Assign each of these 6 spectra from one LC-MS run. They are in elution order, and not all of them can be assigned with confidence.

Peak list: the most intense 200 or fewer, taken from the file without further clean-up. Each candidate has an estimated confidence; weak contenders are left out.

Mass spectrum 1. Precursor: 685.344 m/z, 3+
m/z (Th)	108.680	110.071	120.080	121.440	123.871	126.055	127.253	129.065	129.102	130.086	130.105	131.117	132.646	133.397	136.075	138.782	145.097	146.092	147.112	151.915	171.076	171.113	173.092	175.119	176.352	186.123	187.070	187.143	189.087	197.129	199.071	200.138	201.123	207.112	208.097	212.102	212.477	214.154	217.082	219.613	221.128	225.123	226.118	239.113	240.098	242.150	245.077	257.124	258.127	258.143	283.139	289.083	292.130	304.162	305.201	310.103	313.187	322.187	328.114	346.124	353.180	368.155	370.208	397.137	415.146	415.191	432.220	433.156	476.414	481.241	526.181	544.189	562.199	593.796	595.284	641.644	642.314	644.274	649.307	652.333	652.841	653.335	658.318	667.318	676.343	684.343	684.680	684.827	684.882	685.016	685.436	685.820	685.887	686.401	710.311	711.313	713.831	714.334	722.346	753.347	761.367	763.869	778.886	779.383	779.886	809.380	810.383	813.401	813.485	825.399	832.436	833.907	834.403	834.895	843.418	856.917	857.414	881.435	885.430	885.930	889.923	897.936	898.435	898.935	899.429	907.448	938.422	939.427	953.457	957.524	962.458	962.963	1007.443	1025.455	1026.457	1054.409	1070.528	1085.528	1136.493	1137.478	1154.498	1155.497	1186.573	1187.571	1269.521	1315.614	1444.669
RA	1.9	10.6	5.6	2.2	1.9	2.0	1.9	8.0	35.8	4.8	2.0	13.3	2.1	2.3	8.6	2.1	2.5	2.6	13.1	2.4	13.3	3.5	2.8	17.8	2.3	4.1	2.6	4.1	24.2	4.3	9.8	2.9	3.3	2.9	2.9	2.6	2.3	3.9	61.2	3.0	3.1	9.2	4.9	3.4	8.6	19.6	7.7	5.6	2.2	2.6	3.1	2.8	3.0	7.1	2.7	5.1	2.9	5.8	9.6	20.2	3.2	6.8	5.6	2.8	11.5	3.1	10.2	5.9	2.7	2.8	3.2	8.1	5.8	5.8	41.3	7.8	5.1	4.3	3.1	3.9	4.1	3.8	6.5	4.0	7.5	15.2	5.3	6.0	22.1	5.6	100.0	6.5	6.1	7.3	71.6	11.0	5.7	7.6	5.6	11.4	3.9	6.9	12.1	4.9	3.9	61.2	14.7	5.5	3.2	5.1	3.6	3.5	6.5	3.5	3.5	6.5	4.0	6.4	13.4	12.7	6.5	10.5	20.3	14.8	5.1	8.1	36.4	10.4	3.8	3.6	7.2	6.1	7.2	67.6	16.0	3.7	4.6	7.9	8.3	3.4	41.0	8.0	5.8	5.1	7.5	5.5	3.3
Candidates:
1. LQQQLQETGFKGEEM[Dioxidation]KK	very likely, 85%
Share of listed intensity explained: 21% | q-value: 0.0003 | Neutral mass: 2053.010 Da | Residues the ladder does not order: L1-Q2, G9-F10, G12-K16
Annotation: 129.102 is y1-H2O, 898.435 is y15-NH3++, 242.150 is b2, 898.935 is y15-NH3++ M+1, 147.112 is y1, 778.886 is y13++, 753.347 is y6, 897.936 is y15-H2O++, 432.220 is y7-H2O++, 225.123 is b2-NH3, 1085.528 is y9, 714.334 is y12-NH3++ M+1, 962.458 is y16-NH3++, 834.403 is y14-NH3++, 658.318 is y11++, 881.435 is y7, 962.963 is y16-NH3++ M+1, 1186.573 is y10, 593.796 is y10++, 713.831 is y12-NH3++, 722.346 is y12++, 120.080 is imm(F), 370.208 is b3, 1315.614 is y11, 899.429 is y15-NH3++ M+2, 1187.571 is y10 M+1, 779.383 is y13++ M+1, 130.086 is y1-NH3, 214.154 is a2, 779.886 is y13++ M+2, 833.907 is y14-H2O++, 353.180 is b3-NH3, 649.307 is y11-H2O++, 481.241 is b4-NH3, 130.105 is y1-H2O M+1

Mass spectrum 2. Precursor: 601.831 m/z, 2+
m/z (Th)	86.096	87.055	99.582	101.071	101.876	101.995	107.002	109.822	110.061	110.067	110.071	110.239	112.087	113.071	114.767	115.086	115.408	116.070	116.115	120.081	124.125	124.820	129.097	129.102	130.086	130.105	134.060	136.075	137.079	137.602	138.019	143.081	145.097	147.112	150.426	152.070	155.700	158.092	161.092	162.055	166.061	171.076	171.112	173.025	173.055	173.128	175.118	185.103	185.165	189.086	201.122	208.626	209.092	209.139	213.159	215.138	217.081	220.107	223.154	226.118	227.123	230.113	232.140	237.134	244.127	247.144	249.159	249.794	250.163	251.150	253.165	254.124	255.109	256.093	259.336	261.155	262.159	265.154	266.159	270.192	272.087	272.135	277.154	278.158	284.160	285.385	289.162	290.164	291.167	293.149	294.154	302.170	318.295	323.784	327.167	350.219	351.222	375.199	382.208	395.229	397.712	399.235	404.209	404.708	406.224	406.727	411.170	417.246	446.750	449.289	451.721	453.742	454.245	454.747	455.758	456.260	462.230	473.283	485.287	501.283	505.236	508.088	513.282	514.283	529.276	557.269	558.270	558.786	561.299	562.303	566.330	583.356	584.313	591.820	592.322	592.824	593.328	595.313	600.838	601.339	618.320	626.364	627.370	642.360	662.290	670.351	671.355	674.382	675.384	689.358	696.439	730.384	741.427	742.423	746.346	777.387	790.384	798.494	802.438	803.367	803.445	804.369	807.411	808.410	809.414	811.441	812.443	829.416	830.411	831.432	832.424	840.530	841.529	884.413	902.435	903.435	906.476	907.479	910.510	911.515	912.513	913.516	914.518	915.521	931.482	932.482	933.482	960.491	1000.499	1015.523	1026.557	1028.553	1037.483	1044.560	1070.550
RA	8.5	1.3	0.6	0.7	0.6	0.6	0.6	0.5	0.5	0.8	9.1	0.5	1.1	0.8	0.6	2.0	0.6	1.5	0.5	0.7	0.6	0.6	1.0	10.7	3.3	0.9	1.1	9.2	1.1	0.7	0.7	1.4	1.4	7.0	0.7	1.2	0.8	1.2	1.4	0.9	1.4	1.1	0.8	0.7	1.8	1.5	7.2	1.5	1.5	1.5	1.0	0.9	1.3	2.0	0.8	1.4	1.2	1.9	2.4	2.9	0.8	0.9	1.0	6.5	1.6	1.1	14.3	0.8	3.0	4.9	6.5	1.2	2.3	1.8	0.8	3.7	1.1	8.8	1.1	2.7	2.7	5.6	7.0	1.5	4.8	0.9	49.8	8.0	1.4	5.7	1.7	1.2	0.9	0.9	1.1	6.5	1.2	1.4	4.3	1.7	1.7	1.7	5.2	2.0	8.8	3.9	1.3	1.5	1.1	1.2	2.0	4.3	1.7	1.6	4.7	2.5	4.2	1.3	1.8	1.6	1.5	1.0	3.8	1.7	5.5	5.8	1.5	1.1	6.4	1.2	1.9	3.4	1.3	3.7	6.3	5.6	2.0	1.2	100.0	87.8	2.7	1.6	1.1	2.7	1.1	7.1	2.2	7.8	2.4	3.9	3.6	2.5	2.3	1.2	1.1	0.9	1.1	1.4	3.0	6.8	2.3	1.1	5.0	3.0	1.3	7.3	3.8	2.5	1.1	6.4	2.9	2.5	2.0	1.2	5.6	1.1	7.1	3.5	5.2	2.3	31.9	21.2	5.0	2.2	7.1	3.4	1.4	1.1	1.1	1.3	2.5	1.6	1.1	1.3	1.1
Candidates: unidentified
Neutral mass: 1201.647 Da

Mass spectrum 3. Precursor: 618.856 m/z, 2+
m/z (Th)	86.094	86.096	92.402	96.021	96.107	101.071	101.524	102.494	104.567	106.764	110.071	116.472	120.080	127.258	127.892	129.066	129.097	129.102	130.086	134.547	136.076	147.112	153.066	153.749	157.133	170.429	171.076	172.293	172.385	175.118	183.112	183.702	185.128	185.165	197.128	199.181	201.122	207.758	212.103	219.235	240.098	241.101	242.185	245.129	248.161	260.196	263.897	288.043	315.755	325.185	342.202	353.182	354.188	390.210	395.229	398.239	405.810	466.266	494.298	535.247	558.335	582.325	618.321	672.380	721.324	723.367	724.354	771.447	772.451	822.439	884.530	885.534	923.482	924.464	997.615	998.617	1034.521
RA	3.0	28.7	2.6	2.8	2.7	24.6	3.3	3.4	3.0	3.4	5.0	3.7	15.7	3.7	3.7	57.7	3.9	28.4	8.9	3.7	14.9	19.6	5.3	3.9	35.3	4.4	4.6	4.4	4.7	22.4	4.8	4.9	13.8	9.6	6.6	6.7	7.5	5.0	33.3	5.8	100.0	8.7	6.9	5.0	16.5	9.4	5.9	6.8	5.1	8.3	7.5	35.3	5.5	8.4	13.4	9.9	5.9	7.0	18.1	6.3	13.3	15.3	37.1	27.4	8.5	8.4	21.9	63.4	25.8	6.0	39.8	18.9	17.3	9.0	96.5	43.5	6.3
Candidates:
1. QE[Dehydrated]IIFNHLIK	very likely, 90%
Share of listed intensity explained: 54% | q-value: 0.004 | Species: Prevotella intermedia | Neutral mass: 1235.697 Da | Residues the ladder does not order: Q1-E2, F5-L8
Annotation: 240.098 is b2, 997.615 is y8, 771.447 is y6, 998.617 is y8 M+1, 884.530 is y7, 353.182 is b3, 212.103 is a2, 86.096 is imm(L/I), 129.102 is y1-H2O, 772.451 is y6 M+1, 101.071 is a1, 147.112 is y1, 885.534 is y7 M+1, 120.080 is imm(F), 260.196 is y2, 130.086 is y1-NH3, 241.101 is b2 M+1, 325.185 is a3, 466.266 is b4, 242.185 is y2-H2O, 354.188 is b3 M+1, 110.071 is imm(H)

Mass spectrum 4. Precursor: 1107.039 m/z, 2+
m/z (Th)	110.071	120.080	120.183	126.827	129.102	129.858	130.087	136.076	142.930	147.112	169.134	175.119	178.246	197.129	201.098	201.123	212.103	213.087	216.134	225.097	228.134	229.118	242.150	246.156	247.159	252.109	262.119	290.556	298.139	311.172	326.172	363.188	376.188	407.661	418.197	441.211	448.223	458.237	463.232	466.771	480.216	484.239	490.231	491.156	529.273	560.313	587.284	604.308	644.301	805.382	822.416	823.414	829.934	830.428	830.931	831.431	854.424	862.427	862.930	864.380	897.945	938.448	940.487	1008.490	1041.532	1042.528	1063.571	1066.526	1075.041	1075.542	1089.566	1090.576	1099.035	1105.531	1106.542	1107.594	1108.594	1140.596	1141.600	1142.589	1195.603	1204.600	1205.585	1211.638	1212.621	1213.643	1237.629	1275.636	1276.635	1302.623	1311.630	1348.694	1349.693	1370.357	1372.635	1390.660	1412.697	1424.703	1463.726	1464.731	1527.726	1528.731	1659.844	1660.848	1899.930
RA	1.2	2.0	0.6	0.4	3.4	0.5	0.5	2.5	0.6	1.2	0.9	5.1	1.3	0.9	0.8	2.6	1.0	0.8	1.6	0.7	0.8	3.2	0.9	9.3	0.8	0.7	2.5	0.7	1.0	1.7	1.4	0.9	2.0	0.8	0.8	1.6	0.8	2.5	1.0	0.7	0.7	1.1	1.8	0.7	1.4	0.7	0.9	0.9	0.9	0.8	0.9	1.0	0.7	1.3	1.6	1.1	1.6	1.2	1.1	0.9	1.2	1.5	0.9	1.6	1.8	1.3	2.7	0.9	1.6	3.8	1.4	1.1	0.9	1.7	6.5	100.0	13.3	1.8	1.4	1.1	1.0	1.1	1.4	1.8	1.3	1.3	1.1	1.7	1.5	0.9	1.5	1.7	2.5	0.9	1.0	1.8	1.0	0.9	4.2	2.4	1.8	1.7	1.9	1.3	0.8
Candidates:
1. DIFNPVN[Deamidated]HAVTSQM[Oxidation]IAPDAR	near certain, 98%
Share of listed intensity explained: 30% | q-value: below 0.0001 | Neutral mass: 2212.063 Da | Residues the ladder does not order: D1-I2, V10-I15, P17-D18
Annotation: 246.156 is y2, 175.119 is y1, 1463.726 is y14-CH4SO, 1075.542 is prec-CH4SO++ M+1, 229.118 is b2, 201.123 is a2, 458.237 is y4, 1349.693 is y13-CH4SO M+1, 1464.731 is y14-CH4SO M+1, 376.188 is b3, 120.080 is imm(F), 1659.844 is y16-CH4SO, 1041.532 is y10-CH4SO, 1140.596 is y11-CH4SO, 1211.638 is y12-CH4SO, 1527.726 is y14, 490.231 is b4, 311.172 is NPV internal, 1528.731 is y14 M+1, 1348.694 is y13-CH4SO, 1275.636 is y12, 830.931 is y16-CH4SO++ M+1, 1075.041 is prec-CH4SO++, 441.211 is y4-NH3, 1276.635 is y12 M+1, 938.448 is b8, 1141.600 is y11-CH4SO M+1, 529.273 is y5, 830.428 is y16-CH4SO++, 1660.848 is y16-CH4SO M+1, 1042.528 is y10-CH4SO M+1, 110.071 is imm(H), 862.427 is y16++, 1204.600 is y11, 862.930 is y16++ M+1, 831.431 is y16-CH4SO++ M+2, 1412.697 is y13, 587.284 is b5, 940.487 is y9-CH4SO, 805.382 is y15-NH3++, 247.159 is y2 M+1

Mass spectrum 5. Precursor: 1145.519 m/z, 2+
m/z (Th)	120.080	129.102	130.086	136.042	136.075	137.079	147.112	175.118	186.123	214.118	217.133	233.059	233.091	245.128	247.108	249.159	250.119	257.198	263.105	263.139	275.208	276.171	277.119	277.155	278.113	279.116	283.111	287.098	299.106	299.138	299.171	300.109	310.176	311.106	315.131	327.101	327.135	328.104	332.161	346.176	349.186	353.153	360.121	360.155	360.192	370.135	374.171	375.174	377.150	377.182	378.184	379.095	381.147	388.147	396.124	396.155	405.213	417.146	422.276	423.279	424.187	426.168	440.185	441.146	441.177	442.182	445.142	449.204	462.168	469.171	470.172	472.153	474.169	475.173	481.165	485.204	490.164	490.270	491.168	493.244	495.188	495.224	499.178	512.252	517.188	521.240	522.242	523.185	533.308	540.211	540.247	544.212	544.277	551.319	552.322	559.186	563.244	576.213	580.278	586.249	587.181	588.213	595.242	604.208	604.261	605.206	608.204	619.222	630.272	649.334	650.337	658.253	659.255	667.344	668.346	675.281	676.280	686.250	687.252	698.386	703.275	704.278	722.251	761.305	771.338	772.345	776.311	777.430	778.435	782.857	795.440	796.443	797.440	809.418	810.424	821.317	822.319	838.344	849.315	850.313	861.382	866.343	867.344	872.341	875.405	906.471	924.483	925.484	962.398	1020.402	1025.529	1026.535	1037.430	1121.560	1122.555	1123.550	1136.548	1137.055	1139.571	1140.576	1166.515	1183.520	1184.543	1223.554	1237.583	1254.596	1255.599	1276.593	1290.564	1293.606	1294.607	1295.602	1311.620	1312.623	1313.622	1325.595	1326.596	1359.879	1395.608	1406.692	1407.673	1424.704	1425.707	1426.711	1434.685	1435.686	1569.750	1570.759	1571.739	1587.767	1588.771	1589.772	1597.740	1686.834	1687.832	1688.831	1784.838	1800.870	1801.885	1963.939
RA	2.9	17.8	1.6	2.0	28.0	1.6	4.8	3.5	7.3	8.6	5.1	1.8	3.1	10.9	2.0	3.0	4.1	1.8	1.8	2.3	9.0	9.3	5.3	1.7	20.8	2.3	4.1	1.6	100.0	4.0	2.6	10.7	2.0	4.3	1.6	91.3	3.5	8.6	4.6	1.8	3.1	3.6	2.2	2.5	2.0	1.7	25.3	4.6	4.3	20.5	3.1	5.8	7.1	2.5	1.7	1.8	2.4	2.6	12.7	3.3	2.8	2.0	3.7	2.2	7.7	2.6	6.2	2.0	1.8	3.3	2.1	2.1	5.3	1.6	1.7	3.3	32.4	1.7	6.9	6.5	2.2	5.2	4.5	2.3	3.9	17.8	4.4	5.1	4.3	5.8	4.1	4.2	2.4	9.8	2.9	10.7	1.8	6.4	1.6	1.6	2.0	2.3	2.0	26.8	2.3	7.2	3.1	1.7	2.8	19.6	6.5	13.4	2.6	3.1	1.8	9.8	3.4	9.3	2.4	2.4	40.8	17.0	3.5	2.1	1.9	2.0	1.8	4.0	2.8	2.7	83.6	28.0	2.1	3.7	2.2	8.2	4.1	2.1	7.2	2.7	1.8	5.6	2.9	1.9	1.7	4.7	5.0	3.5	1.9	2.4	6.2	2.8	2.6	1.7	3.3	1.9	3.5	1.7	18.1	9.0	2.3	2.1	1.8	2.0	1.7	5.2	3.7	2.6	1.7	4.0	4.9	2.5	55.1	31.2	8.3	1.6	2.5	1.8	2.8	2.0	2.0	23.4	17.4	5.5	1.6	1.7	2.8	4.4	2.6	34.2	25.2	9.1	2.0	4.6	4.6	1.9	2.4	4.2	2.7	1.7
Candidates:
1. M[Dioxidation]YYNVYIGDNTEPFEFKK	very likely, 90%
Share of listed intensity explained: 81% | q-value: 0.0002 | Neutral mass: 2289.023 Da | Residues the ladder does not order: M1-Y2
Annotation: 299.106 is a2, 327.101 is b2, 795.440 is y6, 1311.620 is y11, 703.275 is b5, 1587.767 is y13, 490.164 is b3, 1312.623 is y11 M+1, 796.443 is y6 M+1, 136.075 is imm(Y), 604.208 is b4, 374.171 is EPF internal, 1588.771 is y13 M+1, 1424.704 is y12, 278.113 is YN internal, 377.182 is YNV internal, 649.334 is PFEFK internal, 1139.571 is y9, 521.240 is PFEF internal, 129.102 is y1-H2O, 1425.707 is y12 M+1, 704.278 is b5 M+1, 422.276 is y3, 245.128 is PF internal, 300.109 is a2 M+1, 551.319 is y4, 675.281 is a5, 276.171 is FK internal, 686.250 is b5-NH3, 1589.772 is y13 M+2, 275.208 is y2, 1140.576 is y9 M+1, 328.104 is b2 M+1, 214.118 is NV internal, 1313.622 is y11 M+2, 441.177 is YYN internal, 186.123 is NV-CO internal, 849.315 is b6-NH3, 605.206 is b4 M+1, 491.168 is b3 M+1, 650.337 is PFEFK internal M+1, 576.213 is a4, 1025.529 is y8, 866.343 is b6, 1426.711 is y12 M+2, 277.119 is FE internal, 1254.596 is y10, 217.133 is PF-CO internal, 924.483 is y7, 1294.607 is y11-H2O M+1, 147.112 is y1, 906.471 is y7-H2O, 375.174 is EPF internal M+1, 1686.834 is y14, 1687.832 is y14 M+1, 522.242 is PFEF internal M+1, 1570.759 is y13-H2O M+1, 533.308 is y4-H2O, 1800.870 is y15, 250.119 is YN-CO internal, 540.247 is YYNV internal, 777.430 is y6-H2O, 1293.606 is y11-H2O, 299.138 is YY-CO internal, 1255.599 is y10 M+1, 925.484 is y7 M+1, 327.135 is YY internal, 676.280 is a5 M+1, 423.279 is y3 M+1, 1122.555 is y9-NH3, 378.184 is YNV internal M+1, 249.159 is YI-CO internal, 867.344 is b6 M+1, 552.322 is y4 M+1, 120.080 is imm(F), 1569.750 is y13-H2O, 1026.535 is y8 M+1, 424.187 is FEF internal, 778.435 is y6-H2O M+1, 1801.885 is y15 M+1, 850.313 is b6-NH3 M+1, 442.182 is YYN internal M+1, 1295.602 is y11-H2O M+2, 388.147 is GDNT internal, 405.213 is EFK internal, 698.386 is y5, 687.252 is b5-NH3 M+1, 279.116 is YN internal M+1, 263.139 is VY internal, 797.440 is y6 M+2, 472.153 is b3-H2O, 838.344 is a6, 1406.692 is y12-H2O, 136.042 is a1, 587.181 is b4-NH3, 449.204 is YIGD internal, 1407.673 is y12-NH3, 962.398 is b7-NH3, 1123.550 is y9-NH3 M+1, 1688.831 is y14 M+2, 257.198 is y2-H2O, 462.168 is a3, 277.155 is YI internal, 1121.560 is y9-H2O, 1963.939 is y16, 1237.583 is y10-NH3, 130.086 is y1-NH3, 287.098 is GDN internal, 137.079 is imm(Y) M+1

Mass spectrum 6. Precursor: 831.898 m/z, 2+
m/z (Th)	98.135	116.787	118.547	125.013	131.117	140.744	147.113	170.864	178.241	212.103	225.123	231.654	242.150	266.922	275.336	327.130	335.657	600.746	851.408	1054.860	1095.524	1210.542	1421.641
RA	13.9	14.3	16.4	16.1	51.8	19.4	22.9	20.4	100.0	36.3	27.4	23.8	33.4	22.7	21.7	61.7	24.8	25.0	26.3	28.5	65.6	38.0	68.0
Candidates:
1. LQPNDPFTW[Oxidation]ASGWK	long shot, 20%
2. LQPNDPFTWASGW[Oxidation]K	long shot, 20%
The fragments leave the site open.
Neutral mass: 1661.781 Da
Annotation (top candidate): 1421.641 is y12, 1095.524 is y9, 327.130 is PND internal, 1210.542 is y10, 242.150 is b2, 225.123 is b2-NH3, 851.408 is y7, 147.113 is y1

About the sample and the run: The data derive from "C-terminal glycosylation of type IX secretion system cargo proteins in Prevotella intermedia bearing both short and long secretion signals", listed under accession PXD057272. Sample from Prevotella intermedia ATCC 25611 = DSM 20706. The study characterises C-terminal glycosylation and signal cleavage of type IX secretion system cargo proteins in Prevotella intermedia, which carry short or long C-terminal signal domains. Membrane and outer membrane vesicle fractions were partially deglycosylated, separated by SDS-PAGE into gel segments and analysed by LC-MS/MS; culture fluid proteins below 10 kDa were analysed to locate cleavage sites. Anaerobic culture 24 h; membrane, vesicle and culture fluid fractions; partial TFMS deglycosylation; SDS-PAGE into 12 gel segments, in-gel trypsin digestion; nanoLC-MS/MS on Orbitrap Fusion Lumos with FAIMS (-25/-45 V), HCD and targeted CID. The sample: strain: ATCC 25611; medium: brain-heart infusion and tryptic soy broth with hemin, vitamin K and cysteine; time: 24 h growth. Protein cleavage by trypsin. Instrument | Orbitrap Fusion Lumos.